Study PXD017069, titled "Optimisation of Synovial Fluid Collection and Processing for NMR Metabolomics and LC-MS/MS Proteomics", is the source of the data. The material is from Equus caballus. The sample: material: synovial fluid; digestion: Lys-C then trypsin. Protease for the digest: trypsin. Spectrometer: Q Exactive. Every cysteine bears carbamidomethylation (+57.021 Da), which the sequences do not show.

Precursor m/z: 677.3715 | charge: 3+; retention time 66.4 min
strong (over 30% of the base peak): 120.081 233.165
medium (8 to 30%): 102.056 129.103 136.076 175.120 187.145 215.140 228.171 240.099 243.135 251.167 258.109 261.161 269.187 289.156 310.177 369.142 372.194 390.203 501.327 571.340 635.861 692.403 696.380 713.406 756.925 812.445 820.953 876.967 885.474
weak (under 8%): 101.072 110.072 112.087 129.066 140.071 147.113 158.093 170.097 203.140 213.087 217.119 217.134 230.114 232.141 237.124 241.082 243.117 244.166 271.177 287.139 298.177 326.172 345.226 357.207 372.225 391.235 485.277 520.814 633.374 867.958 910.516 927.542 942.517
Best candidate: FLEQELETITIPDLRGR
Conf.: 99%
Chemical formula: C90H148N24O29
Intensity explained: 70%
Backbone bonds with an ion: 12 of 16
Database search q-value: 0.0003
Source protein: Phospholipid transfer protein (PLTP, F7CR03)
Organism: Equus caballus
Measured neutral mass: 2029.093 Da
Assignments: 101.07 is immonium Q, 102.06 is immonium E, 112.09 is immonium R-NH3, 120.08 is immonium F, 158.09 is y1-NH3, 175.12 is y1, 187.15 is internal TI-CO, 213.09 is internal PD, 215.14 is internal TI, 230.11 is internal EQ-CO, 232.14 is y2, 233.17 is a2, 240.10 is internal EQ-H2O, 243.14 is internal LE, 251.17 is y4^2+, 258.11 is internal EQ, 261.16 is b2, 326.17 is internal IPD, 357.21 is y6^2+, 372.19 is b3-H2O, 390.20 is b3, 501.33 is y4, 520.81 is y9^2+, 571.34 is y10^2+, 635.86 is y11^2+, 692.40 is y12^2+, 696.38 is y6-NH3, 713.41 is y6, 756.93 is y13^2+, 812.45 is y14-NH3^2+, 820.95 is y14^2+, 876.97 is y15-NH3^2+, 885.47 is y15^2+, 910.52 is y8-NH3, 927.54 is y8